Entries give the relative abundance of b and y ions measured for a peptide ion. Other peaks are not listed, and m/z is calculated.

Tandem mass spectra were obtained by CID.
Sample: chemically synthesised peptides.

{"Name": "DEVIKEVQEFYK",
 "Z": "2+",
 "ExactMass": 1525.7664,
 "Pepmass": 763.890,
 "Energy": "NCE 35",
 "masses": [245.077, 310.176, 344.145, 457.229, 535.772, 585.324, 586.287, 592.322, 641.856, 706.377, 714.367, 813.435, 941.494, 942.457, 1070.536, 1183.636, 1217.605, 1282.704, 1380.668],
 "heights": [28, 11, 36, 24, 22, 2, 14, 31, 41, 57, 32, 45, 8, 94, 100, 30, 12, 3, 8],
 "assignment": ["b2", "y2", "b3", "b4", "b9^2", "b5", "y4", "y9^2", "y10^2", "y11^2", "b6", "b7", "b8", "y7", "b9", "y9", "b10", "y10", "b11"]}

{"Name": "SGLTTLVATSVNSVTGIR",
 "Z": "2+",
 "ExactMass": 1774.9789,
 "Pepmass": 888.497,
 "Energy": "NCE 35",
 "masses": [345.224, 359.193, 446.272, 460.240, 545.341, 573.324, 632.373, 672.393, 709.404, 743.430, 746.416, 759.928, 816.470, 844.477, 845.484, 931.509, 932.516, 1030.578, 1033.564, 1104.601, 1144.621, 1203.669, 1231.653, 1316.753, 1330.721, 1417.801, 1431.769, 1488.790, 1601.875],
 "heights": [19, 1, 36, 1, 13, 13, 37, 29, 2, 21, 69, 3, 2, 31, 58, 8, 75, 5, 72, 100, 16, 56, 9, 10, 13, 4, 20, 1, 28],
 "assignment": ["y3", "b4", "y4", "b5", "y5", "b6", "y6", "b7", "y14^2", "b8", "y7", "y15^2", "y16^2", "b9", "y8", "b10", "y9", "b11", "y10", "y11", "b12", "y12", "b13", "y13", "b14", "y14", "b15", "b16", "b17"]}

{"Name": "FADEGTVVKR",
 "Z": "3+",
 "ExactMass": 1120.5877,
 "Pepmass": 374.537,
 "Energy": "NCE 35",
 "masses": [219.113, 330.214, 334.140, 394.735, 402.282, 452.248, 487.767],
 "heights": [21, 8, 2, 14, 2, 100, 60],
 "assignment": ["b2", "y6^2", "b3", "y7^2", "y3", "y8^2", "y9^2"]}

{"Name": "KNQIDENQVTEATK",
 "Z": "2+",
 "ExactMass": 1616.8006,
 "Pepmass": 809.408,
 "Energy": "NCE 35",
 "masses": [243.145, 248.160, 319.198, 371.204, 448.240, 484.288, 485.733, 549.288, 567.767, 585.791, 599.315, 624.309, 648.356, 650.312, 685.831, 688.339, 728.357, 736.355, 745.360, 776.415, 842.400, 890.458, 970.459, 1019.500, 1069.527, 1134.527, 1170.575, 1247.611, 1299.618, 1370.655, 1375.670, 1471.702, 1489.713],
 "heights": [8, 6, 15, 3, 12, 8, 3, 41, 1, 3, 37, 2, 18, 3, 5, 1, 19, 13, 27, 13, 6, 39, 10, 73, 26, 100, 12, 52, 19, 17, 19, 13, 34],
 "assignment": ["b2", "y2", "y3", "b3", "y4", "b4", "b8^2", "y5", "y10^2", "b10^2", "b5", "y11^2", "y6", "b11^2", "b12^2", "y12^2", "b6", "b13^2", "y13^2", "y7", "b7", "y8", "b8", "y9", "b9", "y10", "b10", "y11", "b11", "b12", "y12", "b13", "y13"]}

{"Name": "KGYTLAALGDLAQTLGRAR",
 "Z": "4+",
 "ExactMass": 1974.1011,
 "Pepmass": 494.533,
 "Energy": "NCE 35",
 "masses": [230.143, 317.682, 353.200, 386.551, 401.238, 402.257, 409.742, 424.246, 436.757, 438.253, 447.925, 450.235, 471.604, 550.812, 552.308, 563.319, 579.323, 587.827, 634.356, 635.865, 671.383, 705.393, 706.902, 758.922, 818.477],
 "heights": [1, 2, 5, 2, 4, 1, 19, 13, 12, 5, 9, 2, 3, 9, 4, 4, 100, 1, 7, 10, 8, 20, 10, 1, 1],
 "assignment": ["y4^2", "b6^2", "b7^2", "y11^3", "y7^2", "y3", "b8^2", "y12^3", "y8^2", "b9^2", "y13^3", "b4", "y14^3", "y10^2", "b11^2", "b5", "y11^2", "b12^2", "b6", "y12^2", "y13^2", "b7", "y14^2", "b15^2", "b8"]}

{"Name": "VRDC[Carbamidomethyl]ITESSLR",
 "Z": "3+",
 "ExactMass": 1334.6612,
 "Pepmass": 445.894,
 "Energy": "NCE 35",
 "masses": [175.119, 231.637, 256.177, 266.121, 288.203, 296.158, 322.663, 346.682, 371.204, 373.187, 375.235, 403.224, 437.708, 462.267, 481.224, 524.740, 531.234, 540.753, 581.282, 591.310, 618.804, 644.318, 692.357, 745.366],
 "heights": [7, 5, 1, 3, 9, 8, 43, 64, 3, 100, 21, 3, 65, 65, 20, 7, 17, 4, 3, 65, 3, 43, 55, 13],
 "assignment": ["y1", "y4^2", "b2", "b4^2", "y2", "y5^2", "b5^2", "y6^2", "b3", "b6^2", "y3", "y7^2", "b7^2", "y4", "b8^2", "b9^2", "b4", "y9^2", "b10^2", "y5", "y10^2", "b5", "y6", "b6"]}

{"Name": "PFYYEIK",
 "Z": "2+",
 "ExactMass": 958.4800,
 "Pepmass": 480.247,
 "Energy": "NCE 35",
 "masses": [147.113, 245.128, 260.197, 389.239, 408.192, 431.721, 552.303, 571.255, 700.298, 715.366, 813.382, 862.435],
 "heights": [4, 26, 43, 4, 13, 3, 15, 4, 44, 100, 6, 29],
 "assignment": ["y1", "b2", "y2", "y3", "b3", "y6^2", "y4", "b4", "b5", "y5", "b6", "y6"]}

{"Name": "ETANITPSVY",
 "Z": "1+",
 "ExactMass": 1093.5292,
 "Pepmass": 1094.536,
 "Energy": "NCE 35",
 "masses": [368.182, 416.178, 465.234, 529.262, 566.282, 630.309, 679.366, 727.362, 793.409, 814.394, 864.446, 913.463],
 "heights": [1, 2, 100, 6, 56, 42, 4, 2, 5, 9, 9, 98],
 "assignment": ["y3", "b4", "y4", "b5", "y5", "b6", "y6", "b7", "y7", "b8", "y8", "b9"]}